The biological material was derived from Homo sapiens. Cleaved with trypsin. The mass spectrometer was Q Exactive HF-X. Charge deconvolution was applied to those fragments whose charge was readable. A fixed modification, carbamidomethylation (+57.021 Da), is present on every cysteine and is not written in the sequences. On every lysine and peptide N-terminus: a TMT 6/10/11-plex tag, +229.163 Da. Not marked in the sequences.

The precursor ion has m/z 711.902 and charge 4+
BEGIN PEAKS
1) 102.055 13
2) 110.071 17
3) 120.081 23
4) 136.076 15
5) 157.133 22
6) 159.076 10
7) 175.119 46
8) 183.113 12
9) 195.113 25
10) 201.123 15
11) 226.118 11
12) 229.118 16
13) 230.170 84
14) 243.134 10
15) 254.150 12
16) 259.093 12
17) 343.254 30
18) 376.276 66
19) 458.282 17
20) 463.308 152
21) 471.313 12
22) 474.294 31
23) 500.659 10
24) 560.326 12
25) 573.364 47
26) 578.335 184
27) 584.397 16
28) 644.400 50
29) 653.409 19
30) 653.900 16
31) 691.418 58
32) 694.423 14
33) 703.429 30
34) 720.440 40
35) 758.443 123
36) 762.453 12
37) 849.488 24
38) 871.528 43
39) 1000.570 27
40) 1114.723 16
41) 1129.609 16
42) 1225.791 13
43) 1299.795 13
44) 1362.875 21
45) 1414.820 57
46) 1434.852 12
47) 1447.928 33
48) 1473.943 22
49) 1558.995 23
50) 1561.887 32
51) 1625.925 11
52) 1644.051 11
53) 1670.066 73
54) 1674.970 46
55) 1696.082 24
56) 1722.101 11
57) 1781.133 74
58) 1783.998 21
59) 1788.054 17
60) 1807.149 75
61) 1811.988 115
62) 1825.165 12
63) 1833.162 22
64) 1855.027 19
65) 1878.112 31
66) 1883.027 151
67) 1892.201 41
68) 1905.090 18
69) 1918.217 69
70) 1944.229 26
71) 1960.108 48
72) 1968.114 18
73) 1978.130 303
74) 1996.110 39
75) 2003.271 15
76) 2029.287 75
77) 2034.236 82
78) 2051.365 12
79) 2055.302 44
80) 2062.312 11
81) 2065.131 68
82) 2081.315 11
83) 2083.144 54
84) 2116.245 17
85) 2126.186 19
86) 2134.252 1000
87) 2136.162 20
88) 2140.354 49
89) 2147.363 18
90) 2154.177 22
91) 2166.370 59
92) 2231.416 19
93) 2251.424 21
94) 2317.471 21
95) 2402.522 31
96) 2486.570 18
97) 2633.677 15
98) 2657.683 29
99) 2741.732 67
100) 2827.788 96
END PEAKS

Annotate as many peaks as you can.
immonium E 102.055, cleaved tag 230.170, b1 343.254, y1 376.276, y2 463.308, b2 474.294, y3-H2O 560.326, b3 573.364, y3 578.335, b4 644.400, y4 691.418, b5 758.443, y5 762.453, y6 849.488, b6 871.528, b7 1000.570, b8 1129.609, b12 1625.925, a14 1783.998, b14 1811.988, a15 1855.027, b15 1883.027, a16 1968.114, b16 1996.110, b17-H2O 2065.131, b17 2083.144, a18 2126.186, b18-H2O 2136.162, b18 2154.177

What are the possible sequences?
IMVANIEEVLQRGEALSALDSK
Probability: 99%

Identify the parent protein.
Vesicle-trafficking protein SEC22b (SEC22B, O75396), residues 148 to 169.

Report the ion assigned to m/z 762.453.
The peak at m/z 762.453 is y5: the last 5 residues (ALDSK), charge 1+.

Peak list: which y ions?
y1, y2, y3, y4, y5 and y6.

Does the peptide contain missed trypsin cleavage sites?
1, after R12.